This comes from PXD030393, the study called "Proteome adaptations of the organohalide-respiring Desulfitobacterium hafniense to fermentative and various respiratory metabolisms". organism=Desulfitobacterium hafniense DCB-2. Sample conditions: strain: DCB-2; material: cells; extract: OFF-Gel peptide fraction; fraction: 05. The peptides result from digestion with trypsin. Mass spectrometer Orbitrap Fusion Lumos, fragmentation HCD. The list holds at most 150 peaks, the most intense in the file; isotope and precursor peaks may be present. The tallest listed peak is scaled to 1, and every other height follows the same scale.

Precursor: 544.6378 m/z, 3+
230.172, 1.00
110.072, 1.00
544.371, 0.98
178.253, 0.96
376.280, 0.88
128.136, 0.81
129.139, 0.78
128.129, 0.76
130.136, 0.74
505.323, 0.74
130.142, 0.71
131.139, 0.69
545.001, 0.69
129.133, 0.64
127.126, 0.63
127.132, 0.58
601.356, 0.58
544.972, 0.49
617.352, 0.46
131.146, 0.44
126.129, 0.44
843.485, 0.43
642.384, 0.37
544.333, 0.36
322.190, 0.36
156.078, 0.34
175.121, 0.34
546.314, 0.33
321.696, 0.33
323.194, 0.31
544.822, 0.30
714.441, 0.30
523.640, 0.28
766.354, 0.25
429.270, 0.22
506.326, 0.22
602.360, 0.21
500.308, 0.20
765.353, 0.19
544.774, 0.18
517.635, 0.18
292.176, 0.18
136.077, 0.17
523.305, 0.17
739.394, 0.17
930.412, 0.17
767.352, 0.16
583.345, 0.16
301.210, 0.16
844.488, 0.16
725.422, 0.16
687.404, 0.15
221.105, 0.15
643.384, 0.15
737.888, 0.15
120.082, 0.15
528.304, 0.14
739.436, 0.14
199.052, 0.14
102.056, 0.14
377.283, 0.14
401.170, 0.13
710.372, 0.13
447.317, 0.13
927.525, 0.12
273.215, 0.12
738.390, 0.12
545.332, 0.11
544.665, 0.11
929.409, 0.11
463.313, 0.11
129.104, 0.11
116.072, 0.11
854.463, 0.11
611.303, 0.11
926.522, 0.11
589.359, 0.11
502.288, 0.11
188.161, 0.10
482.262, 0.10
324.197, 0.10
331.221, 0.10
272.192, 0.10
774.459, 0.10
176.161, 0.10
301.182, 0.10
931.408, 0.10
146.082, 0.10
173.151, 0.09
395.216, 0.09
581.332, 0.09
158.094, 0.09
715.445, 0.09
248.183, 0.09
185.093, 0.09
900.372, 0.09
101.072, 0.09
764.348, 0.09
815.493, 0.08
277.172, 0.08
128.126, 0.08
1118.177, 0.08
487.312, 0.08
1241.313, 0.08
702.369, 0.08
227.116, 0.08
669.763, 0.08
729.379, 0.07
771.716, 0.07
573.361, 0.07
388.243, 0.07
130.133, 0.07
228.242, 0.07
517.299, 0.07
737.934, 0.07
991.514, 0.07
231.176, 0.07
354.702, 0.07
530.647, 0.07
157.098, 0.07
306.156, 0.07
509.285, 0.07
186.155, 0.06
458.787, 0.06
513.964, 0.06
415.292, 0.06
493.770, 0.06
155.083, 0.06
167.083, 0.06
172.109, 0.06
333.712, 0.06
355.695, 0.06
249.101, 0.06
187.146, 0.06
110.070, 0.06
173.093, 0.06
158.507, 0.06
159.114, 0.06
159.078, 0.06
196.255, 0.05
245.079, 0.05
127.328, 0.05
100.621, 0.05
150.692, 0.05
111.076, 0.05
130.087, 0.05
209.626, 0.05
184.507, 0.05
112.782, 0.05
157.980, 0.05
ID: (+229.16)-AQATLEM(+15.99)HEK(+229.16)
P(correct): 0.99
Alternative assignments: none close
Molecular formula: C64[13C]8H120N16[15N]2O22S | Mass error: +9.9 ppm | Bonds covered: 9 of 9 | Protein match: Circadian input-output histidine kinase CikA (Dhaf_1284, B8G222) | Location: 35-44 | Measured neutral mass: 1630.892 Da | Order not fixed by the main ion series: none
Fragment annotation:
m/z 101.072: imm. Q
m/z 102.056: imm. E
m/z 110.072: imm. H
m/z 111.076: imm. H isotope
m/z 126.129: reporter ion
m/z 127.126: reporter ion
m/z 127.132: reporter ion
m/z 128.126: reporter ion
m/z 128.129: reporter ion
m/z 128.136: reporter ion
m/z 129.133: reporter ion
m/z 129.139: reporter ion
m/z 130.133: reporter ion
m/z 130.136: reporter ion
m/z 130.142: reporter ion
m/z 131.139: reporter ion
m/z 131.146: reporter ion
m/z 230.172: cleaved tag
m/z 231.176: cleaved tag isotope
m/z 273.215: a1
m/z 301.210: b1
m/z 321.696: y3++
m/z 376.280: y1
m/z 377.283: y1 isotope
m/z 395.216: y4++
m/z 429.270: b2
m/z 487.312: y2-H2O
m/z 500.308: b3
m/z 505.323: y2
m/z 506.326: y2 isotope
m/z 523.305: prec-CH4SO+++
m/z 523.640: prec-CH4SO+++ isotope
m/z 573.361: a4
m/z 583.345: b4-H2O
m/z 601.356: b4
m/z 602.360: b4 isotope
m/z 642.384: y3
m/z 643.384: y3 isotope
m/z 714.441: b5
m/z 715.445: b5 isotope
m/z 725.422: y4-CH4SO
m/z 815.493: a6
m/z 843.485: b6
m/z 844.488: b6 isotope
m/z 854.463: y5-CH4SO
m/z 926.522: b7-CH4SO
m/z 927.525: b7-CH4SO isotope